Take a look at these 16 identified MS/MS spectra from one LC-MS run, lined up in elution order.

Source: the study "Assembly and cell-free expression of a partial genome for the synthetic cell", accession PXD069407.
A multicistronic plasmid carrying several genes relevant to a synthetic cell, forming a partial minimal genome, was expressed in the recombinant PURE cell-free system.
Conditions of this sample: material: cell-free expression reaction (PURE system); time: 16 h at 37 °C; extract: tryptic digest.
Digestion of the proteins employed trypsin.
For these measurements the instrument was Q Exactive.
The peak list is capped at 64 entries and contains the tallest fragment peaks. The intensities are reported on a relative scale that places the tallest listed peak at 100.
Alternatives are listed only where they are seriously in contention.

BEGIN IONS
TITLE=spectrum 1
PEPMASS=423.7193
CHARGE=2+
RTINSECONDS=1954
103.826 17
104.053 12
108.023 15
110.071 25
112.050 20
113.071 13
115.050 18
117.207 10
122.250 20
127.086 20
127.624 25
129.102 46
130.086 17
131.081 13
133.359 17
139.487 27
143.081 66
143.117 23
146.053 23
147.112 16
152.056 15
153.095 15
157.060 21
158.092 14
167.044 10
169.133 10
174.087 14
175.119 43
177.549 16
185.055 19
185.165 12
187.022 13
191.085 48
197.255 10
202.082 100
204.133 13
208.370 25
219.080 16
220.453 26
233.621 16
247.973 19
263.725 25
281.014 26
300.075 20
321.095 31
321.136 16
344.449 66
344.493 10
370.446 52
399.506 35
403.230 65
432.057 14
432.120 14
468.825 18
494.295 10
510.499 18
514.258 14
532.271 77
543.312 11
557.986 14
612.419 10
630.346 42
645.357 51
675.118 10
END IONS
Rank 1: SNIEEVR
Conf.: 99%
Order not shown by the fragments: S1-N2, E5-V6
Fragment annotation:
- y_1, 175.119
- y_3, 403.230
- y_4, 532.271
- y_5, 645.357
- b_2, 202.082
- y_1-NH3, 158.092
- y_4-H2O, 514.258
- b_2-NH3, 185.055
- a_2, 174.087

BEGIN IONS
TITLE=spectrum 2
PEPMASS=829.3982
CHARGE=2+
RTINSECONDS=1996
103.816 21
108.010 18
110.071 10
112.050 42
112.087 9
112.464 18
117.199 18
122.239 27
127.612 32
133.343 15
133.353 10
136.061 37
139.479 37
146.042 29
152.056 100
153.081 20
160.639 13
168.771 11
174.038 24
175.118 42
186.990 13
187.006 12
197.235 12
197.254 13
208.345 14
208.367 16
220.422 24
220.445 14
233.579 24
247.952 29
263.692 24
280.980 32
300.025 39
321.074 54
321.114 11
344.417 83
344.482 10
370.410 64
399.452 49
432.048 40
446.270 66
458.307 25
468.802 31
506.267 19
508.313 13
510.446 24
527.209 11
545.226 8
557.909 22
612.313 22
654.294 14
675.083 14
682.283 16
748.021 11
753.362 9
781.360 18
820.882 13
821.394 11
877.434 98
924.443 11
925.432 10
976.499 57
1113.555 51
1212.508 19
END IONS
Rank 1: SSGAGGQHVNTTDSAIR
Conf.: 90%
Order not shown by the fragments: S1-Q7, N10-D13, S14-I16
Fragment annotation:
- y_1, 175.118
- y_4, 446.270
- y_8, 877.434
- y_9, 976.499
- y_10, 1113.555
- b_7, 545.226
- b_8, 682.283
- b_9, 781.360
- b_13, 1212.508
- y_11-H2O++, 612.313
- b_7-H2O, 527.209
- a_8, 654.294
- a_9, 753.362
- precursor-NH3++, 820.882
- immonium H, 110.071
- immonium R-NH3, 112.087

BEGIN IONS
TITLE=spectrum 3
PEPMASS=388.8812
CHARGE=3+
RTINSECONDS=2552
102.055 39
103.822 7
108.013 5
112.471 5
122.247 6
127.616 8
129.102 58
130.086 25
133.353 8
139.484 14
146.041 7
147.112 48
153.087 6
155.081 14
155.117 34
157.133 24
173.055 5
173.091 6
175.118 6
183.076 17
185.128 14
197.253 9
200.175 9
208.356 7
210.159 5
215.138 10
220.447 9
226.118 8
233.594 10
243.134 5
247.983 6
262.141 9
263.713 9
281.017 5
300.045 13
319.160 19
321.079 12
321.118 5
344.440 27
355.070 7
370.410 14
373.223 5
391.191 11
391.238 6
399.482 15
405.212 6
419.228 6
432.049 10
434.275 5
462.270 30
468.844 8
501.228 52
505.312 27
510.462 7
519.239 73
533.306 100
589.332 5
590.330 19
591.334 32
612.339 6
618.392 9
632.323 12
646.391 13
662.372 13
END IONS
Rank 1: KVYAAIEAGDK
Conf.: 99%
Order not shown by the fragments: K1-A4, E7-A8
Fragment annotation:
- y_1, 147.112
- y_2, 262.141
- y_3, 319.160
- y_5, 519.239
- y_6, 632.323
- b_4, 462.270
- b_5, 533.306
- b_6, 646.391
- y_1-H2O, 129.102
- y_1-NH3, 130.086
- y_5-H2O, 501.228
- b_2-H2O, 210.159
- b_3-H2O, 373.223
- a_2, 200.175
- a_4, 434.275
- a_5, 505.312
- a_6, 618.392
- internal VYAA, 405.212
- internal YAAI, 419.228
- immonium E, 102.055

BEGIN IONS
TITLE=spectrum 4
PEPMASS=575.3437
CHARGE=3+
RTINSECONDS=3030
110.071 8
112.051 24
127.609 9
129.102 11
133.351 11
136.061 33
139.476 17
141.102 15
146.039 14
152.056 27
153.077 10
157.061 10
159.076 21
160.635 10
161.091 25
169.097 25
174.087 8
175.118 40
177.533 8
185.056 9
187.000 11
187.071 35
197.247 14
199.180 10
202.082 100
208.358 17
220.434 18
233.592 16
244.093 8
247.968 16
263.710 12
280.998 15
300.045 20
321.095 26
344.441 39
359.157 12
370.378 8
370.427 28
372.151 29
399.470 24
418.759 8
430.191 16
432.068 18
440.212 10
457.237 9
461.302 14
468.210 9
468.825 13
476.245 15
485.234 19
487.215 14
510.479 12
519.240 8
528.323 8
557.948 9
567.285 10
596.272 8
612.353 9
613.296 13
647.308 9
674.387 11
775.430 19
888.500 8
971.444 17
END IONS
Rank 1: ILKRTSHITVVVSDR
Conf.: 90%
Order not shown by the fragments: I1-H7, V12-D14
Fragment annotation:
- y_1, 175.118
- y_4, 476.245
- y_6, 674.387
- y_7, 775.430
- y_8, 888.500
- b_7++, 418.759
- a_2, 199.180
- immonium H, 110.071

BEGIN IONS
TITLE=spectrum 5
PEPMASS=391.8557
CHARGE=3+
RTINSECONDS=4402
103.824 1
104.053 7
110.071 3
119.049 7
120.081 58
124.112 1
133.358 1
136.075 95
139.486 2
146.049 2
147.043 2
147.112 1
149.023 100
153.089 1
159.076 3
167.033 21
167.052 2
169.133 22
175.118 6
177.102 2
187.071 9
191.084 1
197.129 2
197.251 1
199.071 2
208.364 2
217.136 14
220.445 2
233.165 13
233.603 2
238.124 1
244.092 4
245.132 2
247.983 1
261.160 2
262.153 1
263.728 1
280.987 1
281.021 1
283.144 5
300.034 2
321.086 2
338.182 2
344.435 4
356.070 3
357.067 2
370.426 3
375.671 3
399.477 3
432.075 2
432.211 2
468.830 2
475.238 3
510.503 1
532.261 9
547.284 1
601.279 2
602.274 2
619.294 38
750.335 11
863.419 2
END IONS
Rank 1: YFLMSGHYR
Conf.: 99%
Order not shown by the fragments: Y1-F2
Fragment annotation:
- y_1, 175.118
- y_2, 338.182
- y_3, 475.238
- y_3++, 238.124
- y_4, 532.261
- y_5, 619.294
- y_6, 750.335
- y_6++, 375.671
- y_7, 863.419
- y_7++, 432.211
- y_5-H2O, 601.279
- a_2, 283.144
- internal LM-CO, 217.136
- internal FL-CO, 233.165
- internal LM, 245.132
- internal FL, 261.160
- immonium M, 104.053
- immonium H, 110.071
- immonium F, 120.081
- immonium Y, 136.075

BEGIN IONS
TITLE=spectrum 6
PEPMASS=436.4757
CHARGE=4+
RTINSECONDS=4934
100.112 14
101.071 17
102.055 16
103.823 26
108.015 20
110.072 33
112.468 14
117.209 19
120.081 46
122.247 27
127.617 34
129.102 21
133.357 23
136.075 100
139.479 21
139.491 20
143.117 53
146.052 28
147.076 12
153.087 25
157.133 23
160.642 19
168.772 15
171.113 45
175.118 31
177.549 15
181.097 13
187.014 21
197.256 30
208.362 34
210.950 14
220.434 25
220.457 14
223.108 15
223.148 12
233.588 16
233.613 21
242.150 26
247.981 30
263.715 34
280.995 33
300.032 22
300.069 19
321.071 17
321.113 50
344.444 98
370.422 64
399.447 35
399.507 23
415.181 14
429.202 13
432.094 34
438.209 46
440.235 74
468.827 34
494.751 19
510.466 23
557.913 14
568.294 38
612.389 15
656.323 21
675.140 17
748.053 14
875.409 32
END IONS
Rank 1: VAALEGDVLGSYQHGAR
Conf.: 99%
Order not shown by the fragments: V1-A2, L4-D7, G10-Y12, H14-A16
Fragment annotation:
- y_1, 175.118
- y_4, 440.235
- y_5, 568.294
- y_8, 875.409
- y_8++, 438.209
- y_9++, 494.751
- b_2, 171.113
- b_3, 242.150
- b_7, 656.323
- y_8-H2O++, 429.202
- a_2, 143.117
- internal LEGD, 415.181
- immonium Q, 101.071
- immonium E, 102.055
- immonium H, 110.072
- immonium Y, 136.075

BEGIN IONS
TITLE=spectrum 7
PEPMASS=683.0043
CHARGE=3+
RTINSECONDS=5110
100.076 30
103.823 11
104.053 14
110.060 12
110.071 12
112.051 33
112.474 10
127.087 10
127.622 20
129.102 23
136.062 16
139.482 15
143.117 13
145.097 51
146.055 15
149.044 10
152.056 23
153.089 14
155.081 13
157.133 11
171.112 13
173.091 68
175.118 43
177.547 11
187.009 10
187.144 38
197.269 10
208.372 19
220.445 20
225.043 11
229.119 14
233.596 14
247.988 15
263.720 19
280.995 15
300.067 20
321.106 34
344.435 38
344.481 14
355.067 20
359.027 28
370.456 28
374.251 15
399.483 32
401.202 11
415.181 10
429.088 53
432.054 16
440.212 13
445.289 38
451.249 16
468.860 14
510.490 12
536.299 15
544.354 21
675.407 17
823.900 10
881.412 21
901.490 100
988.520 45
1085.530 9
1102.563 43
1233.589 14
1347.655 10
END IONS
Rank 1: ATIDGLENMNSPEMVAAKR
Conf.: 99%
Order not shown by the fragments: A1-T2, G5-E7, P12-M14, A17-K18
Fragment annotation:
- y_1, 175.118
- y_3, 374.251
- y_4, 445.289
- y_5, 544.354
- y_8, 901.490
- y_8++, 451.249
- y_9, 988.520
- y_10, 1102.563
- y_11, 1233.589
- y_12, 1347.655
- y_15++, 823.900
- y_16++, 881.412
- b_2, 173.091
- b_4, 401.202
- y_10-NH3, 1085.530
- b_2-H2O, 155.081
- b_5-H2O, 440.212
- a_2, 145.097
- internal GL-CO, 143.117
- internal GL, 171.112
- internal ID, 229.119
- internal DGLE, 415.181
- immonium M, 104.053

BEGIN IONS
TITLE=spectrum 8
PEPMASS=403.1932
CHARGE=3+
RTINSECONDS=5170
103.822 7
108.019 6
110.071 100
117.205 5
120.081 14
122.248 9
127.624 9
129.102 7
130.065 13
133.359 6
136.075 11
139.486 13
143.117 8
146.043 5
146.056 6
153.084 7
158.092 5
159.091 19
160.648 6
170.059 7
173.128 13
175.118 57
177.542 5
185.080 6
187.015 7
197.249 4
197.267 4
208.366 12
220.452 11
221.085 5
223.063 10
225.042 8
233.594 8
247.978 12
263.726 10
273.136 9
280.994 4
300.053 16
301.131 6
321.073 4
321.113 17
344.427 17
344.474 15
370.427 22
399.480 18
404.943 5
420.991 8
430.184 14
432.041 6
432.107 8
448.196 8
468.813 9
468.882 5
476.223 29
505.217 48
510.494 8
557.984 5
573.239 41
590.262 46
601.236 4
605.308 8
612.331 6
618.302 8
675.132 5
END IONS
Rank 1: HYFGINWDR
Conf.: 99%
Order not shown by the fragments: H1-Y2, W7-D8
Fragment annotation:
- y_1, 175.118
- y_3, 476.223
- y_4, 590.262
- b_2, 301.131
- b_3, 448.196
- b_4, 505.217
- b_5, 618.302
- y_1-NH3, 158.092
- y_4-NH3, 573.239
- b_3-H2O, 430.184
- a_2, 273.136
- immonium H, 110.071
- immonium F, 120.081
- immonium Y, 136.075
- immonium W, 159.091

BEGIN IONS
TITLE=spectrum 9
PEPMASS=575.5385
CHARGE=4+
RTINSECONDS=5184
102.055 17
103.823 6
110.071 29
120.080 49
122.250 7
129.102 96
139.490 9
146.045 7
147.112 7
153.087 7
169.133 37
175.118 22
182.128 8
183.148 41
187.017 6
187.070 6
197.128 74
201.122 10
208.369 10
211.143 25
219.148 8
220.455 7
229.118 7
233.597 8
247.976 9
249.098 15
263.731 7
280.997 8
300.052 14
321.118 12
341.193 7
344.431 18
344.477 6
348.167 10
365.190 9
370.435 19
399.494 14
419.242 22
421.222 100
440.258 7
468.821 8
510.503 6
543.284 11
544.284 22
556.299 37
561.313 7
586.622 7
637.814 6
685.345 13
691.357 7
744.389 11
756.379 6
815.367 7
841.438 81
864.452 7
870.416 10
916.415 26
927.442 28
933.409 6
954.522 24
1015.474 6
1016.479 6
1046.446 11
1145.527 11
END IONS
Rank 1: KVEADCRATLGEVGNAEHMLR
Conf.: 90%
Order not shown by the fragments: K1-D5, C6-L10, G11-V13, M19-L20
Fragment annotation:
- y_1, 175.118
- y_3, 419.242
- y_4, 556.299
- y_5, 685.345
- y_5+++, 229.118
- y_6, 756.379
- y_7, 870.416
- y_8, 927.442
- b_5, 543.284
- b_10++, 544.284
- b_2-NH3, 211.143
- immonium E, 102.055
- immonium H, 110.071

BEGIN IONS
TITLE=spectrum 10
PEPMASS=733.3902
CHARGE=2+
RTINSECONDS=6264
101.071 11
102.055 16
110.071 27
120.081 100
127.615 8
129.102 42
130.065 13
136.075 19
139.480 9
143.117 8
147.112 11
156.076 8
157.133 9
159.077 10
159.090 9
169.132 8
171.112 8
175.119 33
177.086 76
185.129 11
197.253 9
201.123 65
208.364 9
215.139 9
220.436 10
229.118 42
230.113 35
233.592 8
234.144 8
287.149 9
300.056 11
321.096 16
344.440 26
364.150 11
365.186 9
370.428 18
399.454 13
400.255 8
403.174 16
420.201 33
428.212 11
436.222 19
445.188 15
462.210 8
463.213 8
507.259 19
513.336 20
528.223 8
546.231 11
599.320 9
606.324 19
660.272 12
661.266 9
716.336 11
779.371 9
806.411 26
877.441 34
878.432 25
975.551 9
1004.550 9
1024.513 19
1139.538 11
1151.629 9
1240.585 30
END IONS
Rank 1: QWFTDVKITGISA
Conf.: 90%
Order not shown by the fragments: Q1-W2, T4-I11, S12-A13
Fragment annotation:
- y_2, 177.086
- y_10, 1004.550
- y_11, 1151.629
- b_3, 462.210
- y_2-H2O, 159.077
- b_3-NH3, 445.188
- b_4-NH3, 546.231
- b_5-H2O, 660.272
- b_5-NH3, 661.266
- a_1, 101.071
- a_2, 287.149
- internal FTD, 364.150
- internal KITG, 400.255
- immonium F, 120.081
- immonium W, 159.090

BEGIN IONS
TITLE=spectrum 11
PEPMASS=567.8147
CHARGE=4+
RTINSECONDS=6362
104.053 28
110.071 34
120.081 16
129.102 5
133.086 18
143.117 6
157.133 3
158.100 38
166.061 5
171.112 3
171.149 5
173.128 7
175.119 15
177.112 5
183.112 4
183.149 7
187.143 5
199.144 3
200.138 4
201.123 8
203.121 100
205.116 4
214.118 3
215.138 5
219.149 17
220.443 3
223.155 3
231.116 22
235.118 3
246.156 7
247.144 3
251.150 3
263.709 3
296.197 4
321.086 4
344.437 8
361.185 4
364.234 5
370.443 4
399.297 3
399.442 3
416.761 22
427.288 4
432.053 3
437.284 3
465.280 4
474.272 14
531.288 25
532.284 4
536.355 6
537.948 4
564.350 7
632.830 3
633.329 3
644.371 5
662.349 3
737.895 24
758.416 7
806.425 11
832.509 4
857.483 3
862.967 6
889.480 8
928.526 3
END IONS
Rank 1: MVVTLIHPIAMDDGLRFAIR
Conf.: 90%
Order not shown by the fragments: M1-V2, V3-L5, P8-I9, A10-D12, G14-I19
Fragment annotation:
- y_1, 175.119
- y_7, 832.509
- y_7++, 416.761
- y_8++, 474.272
- y_11++, 632.830
- y_13++, 737.895
- y_14++, 806.425
- y_14+++, 537.948
- y_15++, 862.967
- b_2, 231.116
- a_2, 203.121
- internal GL-CO, 143.117
- internal GL, 171.112
- internal VV-CO, 171.149
- internal VT-CO, 173.128
- internal VT-H2O, 183.112
- internal TL-CO, 187.143
- internal VV, 199.144
- internal VT, 201.123
- internal TL, 215.138
- internal IH-CO, 223.155
- internal HP, 235.118
- internal IH, 251.150
- internal LIH, 364.234
- internal VTLI, 427.288
- internal TLIH, 465.280
- immonium M, 104.053
- immonium H, 110.071
- immonium F, 120.081
- y_11++ isotope, 633.329
Likely co-fragmented peptide: FVESVDVAVNLGIDAR [z=3] - y_2 246.156, b_2 247.144, y_3 361.185, y_5 531.288, y_6 644.371, y_7 758.416, y_8 857.483, y_9 928.526

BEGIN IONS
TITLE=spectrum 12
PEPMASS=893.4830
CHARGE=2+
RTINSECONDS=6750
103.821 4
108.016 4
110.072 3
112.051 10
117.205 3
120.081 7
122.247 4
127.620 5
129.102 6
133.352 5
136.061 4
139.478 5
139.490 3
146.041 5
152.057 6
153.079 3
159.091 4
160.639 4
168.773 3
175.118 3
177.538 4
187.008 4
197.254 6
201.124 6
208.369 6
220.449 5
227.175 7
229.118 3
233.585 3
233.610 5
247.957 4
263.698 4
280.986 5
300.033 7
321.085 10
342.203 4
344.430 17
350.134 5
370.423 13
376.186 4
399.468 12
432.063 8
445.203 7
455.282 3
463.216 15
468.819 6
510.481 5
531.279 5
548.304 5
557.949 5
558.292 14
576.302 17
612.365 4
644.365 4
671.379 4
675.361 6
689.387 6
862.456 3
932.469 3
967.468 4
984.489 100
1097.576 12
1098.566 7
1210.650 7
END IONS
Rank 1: LSFDILIPPDQIMGAR
Conf.: 90%
Order not shown by the fragments: L1-S2, F3-D4, P8-D10, Q11-A15
Fragment annotation:
- y_1, 175.118
- y_6, 675.361
- y_9, 984.489
- y_10, 1097.576
- y_11, 1210.650
- b_2, 201.124
- b_4, 463.216
- b_5, 576.302
- b_6, 689.387
- y_9-NH3, 967.468
- b_4-H2O, 445.203
- b_5-H2O, 558.292
- b_6-H2O, 671.379
- a_5, 548.304
- internal IL, 227.175
- internal DI, 229.118
- internal DIL, 342.203
- internal SFD, 350.134
- internal FDI, 376.186
- immonium F, 120.081

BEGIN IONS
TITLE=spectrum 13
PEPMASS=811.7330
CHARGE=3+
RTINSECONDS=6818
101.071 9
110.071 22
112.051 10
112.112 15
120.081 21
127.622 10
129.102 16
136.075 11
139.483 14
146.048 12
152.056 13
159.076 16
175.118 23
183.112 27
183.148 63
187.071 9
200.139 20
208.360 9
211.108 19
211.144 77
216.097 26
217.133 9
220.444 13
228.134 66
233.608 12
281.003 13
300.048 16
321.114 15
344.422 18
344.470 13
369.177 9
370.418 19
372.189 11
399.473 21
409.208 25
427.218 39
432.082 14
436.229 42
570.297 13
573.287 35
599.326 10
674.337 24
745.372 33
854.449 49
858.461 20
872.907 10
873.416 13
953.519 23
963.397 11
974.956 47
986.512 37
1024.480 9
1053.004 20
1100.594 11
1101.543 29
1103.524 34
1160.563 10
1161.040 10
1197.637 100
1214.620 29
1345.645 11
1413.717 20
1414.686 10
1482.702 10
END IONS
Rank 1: INTGVGFFDHMLDQIATHGGFR
Conf.: 99%
Order not shown by the fragments: G6-F7, F8-D9, G19-F21
Fragment annotation:
- y_1, 175.118
- y_4, 436.229
- y_5, 573.287
- y_6, 674.337
- y_7, 745.372
- y_8, 858.461
- y_9, 986.512
- y_10, 1101.543
- y_11, 1214.620
- y_12, 1345.645
- y_13, 1482.702
- y_15++, 872.907
- y_17++, 974.956
- y_18++, 1024.480
- y_19++, 1053.004
- y_20++, 1103.524
- y_21++, 1160.563
- b_2, 228.134
- b_2-NH3, 211.108
- b_4-NH3, 369.177
- a_2, 200.139
- internal TG, 159.076
- internal NT, 216.097
- internal NTGV, 372.189
- immonium Q, 101.071
- immonium H, 110.071
- immonium F, 120.081
- y_15++ isotope, 873.416

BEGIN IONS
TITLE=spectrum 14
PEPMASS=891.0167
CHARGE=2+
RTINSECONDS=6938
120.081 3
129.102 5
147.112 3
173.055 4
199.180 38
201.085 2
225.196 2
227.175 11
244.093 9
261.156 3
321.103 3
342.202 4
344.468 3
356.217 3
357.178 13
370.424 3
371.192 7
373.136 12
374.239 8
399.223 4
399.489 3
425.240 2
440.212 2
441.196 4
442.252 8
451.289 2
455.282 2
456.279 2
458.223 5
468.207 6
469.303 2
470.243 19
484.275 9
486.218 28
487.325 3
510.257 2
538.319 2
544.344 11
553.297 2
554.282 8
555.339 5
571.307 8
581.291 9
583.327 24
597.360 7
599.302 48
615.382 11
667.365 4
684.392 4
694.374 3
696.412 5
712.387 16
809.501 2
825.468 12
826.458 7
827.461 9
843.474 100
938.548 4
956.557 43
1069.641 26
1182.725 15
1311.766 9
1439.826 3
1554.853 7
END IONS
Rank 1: IIDGAELLIPMAGLINK
Conf.: 99%
Order not shown by the fragments: P10-M11
Fragment annotation:
- y_1, 147.112
- y_2, 261.156
- y_3, 374.239
- y_4, 487.325
- y_5, 544.344
- y_6, 615.382
- y_8, 843.474
- y_9, 956.557
- y_10, 1069.641
- y_11, 1182.725
- y_12, 1311.766
- y_14, 1439.826
- y_15, 1554.853
- b_2, 227.175
- b_3, 342.202
- b_4, 399.223
- b_6, 599.302
- b_7, 712.387
- b_8, 825.468
- b_9, 938.548
- y_1-H2O, 129.102
- b_6-H2O, 581.291
- b_7-H2O, 694.374
- a_2, 199.180
- a_6, 571.307
- a_7, 684.392
- internal DG, 173.055
- internal AE, 201.085
- internal DGA, 244.093
- internal ELL, 356.217
- internal IDGA, 357.178
- internal GAEL, 371.192
- internal DGAE, 373.136
- internal ELLI, 469.303
- internal PMAGL, 470.243
- internal PMAGLI, 583.327

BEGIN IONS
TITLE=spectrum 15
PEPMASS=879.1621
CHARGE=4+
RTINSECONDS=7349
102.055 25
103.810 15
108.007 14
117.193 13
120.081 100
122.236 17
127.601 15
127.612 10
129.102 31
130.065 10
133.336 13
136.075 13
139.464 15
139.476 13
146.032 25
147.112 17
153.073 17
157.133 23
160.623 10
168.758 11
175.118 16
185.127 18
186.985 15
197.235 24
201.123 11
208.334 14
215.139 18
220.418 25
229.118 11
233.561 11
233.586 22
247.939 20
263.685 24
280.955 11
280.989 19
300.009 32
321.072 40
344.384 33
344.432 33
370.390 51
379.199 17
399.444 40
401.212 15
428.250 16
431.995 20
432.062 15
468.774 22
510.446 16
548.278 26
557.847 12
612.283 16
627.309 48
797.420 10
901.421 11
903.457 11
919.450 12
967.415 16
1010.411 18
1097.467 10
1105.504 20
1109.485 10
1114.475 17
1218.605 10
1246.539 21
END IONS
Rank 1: VTNLTDYGCFVEIEEGVEGLVHVSEMDWTNK
Conf.: 90%
Order not shown by the fragments: V1-T2, N3-L4, T5-C9, V11-V21, S24-D27, W28-N30
Fragment annotation:
- y_1, 147.112
- y_4, 548.278
- y_8, 1010.411
- y_9, 1109.485
- y_10, 1246.539
- b_2, 201.123
- b_4, 428.250
- b_9, 967.415
- b_10, 1114.475
- y_1-H2O, 129.102
- b_10-NH3, 1097.467
- immonium E, 102.055
- immonium F, 120.081
- immonium Y, 136.075

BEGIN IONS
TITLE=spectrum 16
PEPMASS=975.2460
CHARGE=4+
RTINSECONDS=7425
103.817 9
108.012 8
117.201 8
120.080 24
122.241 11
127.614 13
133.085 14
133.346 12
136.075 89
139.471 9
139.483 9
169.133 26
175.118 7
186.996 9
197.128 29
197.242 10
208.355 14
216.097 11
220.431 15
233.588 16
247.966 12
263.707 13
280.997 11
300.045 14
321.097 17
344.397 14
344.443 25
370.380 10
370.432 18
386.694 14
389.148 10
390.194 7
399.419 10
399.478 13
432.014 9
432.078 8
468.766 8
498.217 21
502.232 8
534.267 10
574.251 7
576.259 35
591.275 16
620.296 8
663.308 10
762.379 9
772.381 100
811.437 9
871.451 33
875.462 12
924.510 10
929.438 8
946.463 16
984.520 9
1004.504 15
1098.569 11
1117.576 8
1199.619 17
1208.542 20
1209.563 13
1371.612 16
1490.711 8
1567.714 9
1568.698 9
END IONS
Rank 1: YAENINAGLFDYPVLMAADILLYQTNLVPVGEDQK
Conf.: 90%
Order not shown by the fragments: Y1-I5, N6-L9, F10-D11, P13-V14, L15-L22, Y23-Q24, P29-V30, G31-E32, D33-K35
Fragment annotation:
- y_3, 390.194
- y_5, 576.259
- y_7, 772.381
- y_7++, 386.694
- y_8, 871.451
- y_9, 984.520
- y_10, 1098.569
- y_11, 1199.619
- y_13, 1490.711
- b_5, 591.275
- b_9, 946.463
- b_11, 1208.542
- b_12, 1371.612
- b_14, 1567.714
- b_5-NH3, 574.251
- b_9-NH3, 929.438
- internal PV-CO, 169.133
- internal PV, 197.128
- internal TN, 216.097
- internal MAAD, 389.148
- internal PVGED, 498.217
- immonium F, 120.080
- immonium Y, 136.075